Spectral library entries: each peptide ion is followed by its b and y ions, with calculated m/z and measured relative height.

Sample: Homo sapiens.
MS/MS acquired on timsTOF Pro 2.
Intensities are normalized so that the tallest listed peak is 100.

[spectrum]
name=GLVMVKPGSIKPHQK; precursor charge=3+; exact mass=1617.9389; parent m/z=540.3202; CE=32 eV
# m/e, Abundance, assignment
270.1812, 37, b3
275.1714, 40, y2
363.2226, 30, b7++
412.2303, 55, y3
496.2878, 54, y9++
500.2901, 37, b5
509.2831, 47, y4
560.3353, 100, y10++
609.8695, 53, y11++
628.3851, 58, b6
637.3780, 53, y5
675.3897, 54, y12++
724.9240, 58, y13++
725.4379, 27, b7
782.4593, 35, b8
894.5156, 48, y8
991.5684, 58, y9
1119.6633, 37, y10
1218.7317, 3, y11

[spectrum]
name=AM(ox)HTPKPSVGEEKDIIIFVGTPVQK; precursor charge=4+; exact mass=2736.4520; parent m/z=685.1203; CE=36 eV
# m/e, Abundance, assignment
275.1714, 48, y2
356.1387, 8, b3
374.2398, 29, y3
390.1971, 32, b7++
433.7131, 41, b8++
438.2529, 2, y8++
457.1864, 37, b4
471.2926, 20, y4
483.2473, 30, b9++
572.3402, 31, y5
576.2793, 37, b11++
629.3617, 100, y6
682.3341, 20, b6
728.4301, 52, y7
729.4399, 45, y13++
762.3616, 37, b14++
818.9036, 21, b15++
858.4825, 27, y15++
875.4456, 32, b16++
875.4985, 39, y8
931.9877, 26, b17++
988.5826, 23, y9
1101.6666, 20, y10
1280.5940, 10, b12

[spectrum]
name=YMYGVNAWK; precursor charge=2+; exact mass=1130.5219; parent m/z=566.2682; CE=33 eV
# m/e, Abundance, assignment
295.1111, 18, b2
333.1921, 16, y2
404.2292, 16, y3
458.1744, 9, b3
518.2722, 28, y4
614.2643, 6, b5
617.3406, 10, y5
674.3621, 31, y6
799.3444, 3, b7
837.4254, 100, y7
968.4658, 14, y8

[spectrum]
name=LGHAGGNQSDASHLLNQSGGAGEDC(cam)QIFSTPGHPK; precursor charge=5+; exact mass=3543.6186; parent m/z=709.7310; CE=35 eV
# m/e, Abundance, assignment
244.1656, 11, y2
247.1295, 12, b6++
268.1530, 10, y5++
304.1510, 11, b7++
308.1717, 23, b3
318.6768, 5, y6++
362.1928, 1, y7++
368.1803, 14, b8++
379.2088, 28, b4
381.2245, 13, y3
411.6963, 22, b9++
435.7271, 20, y8++
436.2303, 4, b5
438.2459, 9, y4
469.2097, 20, b10++
492.2691, 5, y9++
493.2518, 20, b6
504.7283, 17, b11++
535.2987, 100, y5
548.2443, 12, b12++
556.2984, 3, y10++
607.2947, 23, b7
616.7738, 20, b13++
636.3137, 4, y11++
636.3464, 62, y6
673.3158, 24, b14++
693.8271, 11, y12++
723.3784, 100, y7
729.8578, 34, b15++
735.3533, 15, b8
758.3484, 34, y13++
786.8592, 25, y14++
786.8793, 58, b16++
822.3777, 11, y15++
822.3853, 10, b9
850.8885, 19, y16++
850.9086, 36, b17++
870.4468, 90, y8
879.3992, 57, y17++
894.4246, 19, b18++
922.9152, 31, y18++
922.9354, 12, b19++
937.4122, 10, b10
951.4461, 17, b20++
983.5309, 29, y9
986.9445, 7, y19++
986.9647, 21, b21++
1008.4493, 2, b11
1015.4753, 11, b22++
1043.9659, 7, y20++
1079.9967, 13, b23++
1095.4813, 10, b12
1111.5895, 11, y10
1137.5101, 12, b24++
1217.5255, 8, b25++
1232.5403, 7, b13
1271.6201, 10, y11
1345.6244, 2, b14
1386.6471, 10, y12
1458.7084, 1, b15
1515.6897, 6, y13
1572.7111, 5, y14
1643.7483, 3, y15

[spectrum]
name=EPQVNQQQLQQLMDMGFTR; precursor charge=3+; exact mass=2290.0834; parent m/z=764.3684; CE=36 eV
# m/e, Abundance, assignment
454.2296, 88, b4
568.2725, 79, b5
611.2970, 100, y5
726.3239, 55, y6
857.3644, 69, y7
952.4483, 82, b8
970.4485, 81, y8

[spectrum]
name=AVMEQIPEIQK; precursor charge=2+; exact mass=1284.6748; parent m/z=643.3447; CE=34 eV
# m/e, Abundance, assignment
275.1714, 26, y2
302.1533, 25, b3
388.2554, 14, y3
431.1959, 43, b4
517.2980, 19, y4
559.2545, 23, b5
614.3508, 100, y5
672.3385, 7, b6
727.4349, 37, y6
855.4935, 40, y7
984.5360, 17, y8
1115.5765, 18, y9

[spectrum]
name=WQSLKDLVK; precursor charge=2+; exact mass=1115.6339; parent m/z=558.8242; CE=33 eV
# m/e, Abundance, assignment
246.1812, 51, y2
315.1452, 80, b2
359.2653, 49, y3
402.1772, 45, b3
474.2922, 56, y4
643.3562, 48, b5
715.4713, 42, y6
758.3832, 51, b6
802.5033, 100, y7
871.4672, 28, b7
930.5618, 41, y8
970.5356, 22, b8

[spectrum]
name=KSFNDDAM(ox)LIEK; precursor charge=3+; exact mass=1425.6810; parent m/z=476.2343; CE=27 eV
# m/e, Abundance, assignment
276.1554, 41, y2
296.6399, 32, b5++
325.1831, 50, y5++
363.2027, 25, b3
389.2395, 60, y3
389.6719, 55, b7++
463.1896, 36, b8++
477.2456, 40, b4
502.3235, 100, y4
576.2737, 17, b10++
592.2725, 27, b5
649.3589, 53, y5
707.2995, 36, b6
720.3961, 59, y6
778.3366, 99, b7
835.4230, 32, y7
925.3720, 23, b8
950.4500, 34, y8
1038.4561, 21, b9

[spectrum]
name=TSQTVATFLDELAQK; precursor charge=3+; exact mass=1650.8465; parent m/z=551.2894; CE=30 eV
# m/e, Abundance, assignment
588.2988, 30, b6
588.3351, 41, y5
689.3464, 74, b7
703.3621, 44, y6
816.4462, 100, y7
836.4149, 35, b8
963.5146, 41, y8
1064.5623, 29, y9

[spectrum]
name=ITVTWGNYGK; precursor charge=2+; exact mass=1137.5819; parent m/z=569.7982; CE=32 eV
# m/e, Abundance, assignment
481.2405, 94, y4
538.2620, 100, y5
601.3344, 62, b5
724.3413, 53, y6
825.3890, 39, y7
924.4574, 94, y8
1025.5051, 46, y9

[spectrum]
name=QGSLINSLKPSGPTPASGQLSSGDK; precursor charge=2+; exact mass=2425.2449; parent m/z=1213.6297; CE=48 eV
# m/e, Abundance, assignment
493.2253, 75, y5
606.3093, 100, y6
700.3624, 86, b7
813.4465, 83, b8
941.5414, 68, b9

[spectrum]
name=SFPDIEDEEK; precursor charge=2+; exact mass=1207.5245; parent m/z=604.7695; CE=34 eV
# m/e, Abundance, assignment
405.1980, 84, y3
520.2249, 44, y4
649.2675, 81, y5
689.3141, 78, b6
762.3516, 74, y6
877.3785, 100, y7
974.4313, 77, y8

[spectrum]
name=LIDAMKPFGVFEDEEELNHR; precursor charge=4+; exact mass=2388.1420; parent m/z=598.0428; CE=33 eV
# m/e, Abundance, assignment
342.2024, 96, b3
413.2395, 93, b4
426.2208, 73, y3
521.2334, 91, y8++
539.3049, 65, y4
672.3749, 61, b6
797.3900, 43, y6
859.3945, 100, y14++
926.4326, 8, y7
1041.4596, 66, y8
1081.9943, 49, y18++
1170.5022, 14, y9
1317.5706, 30, y10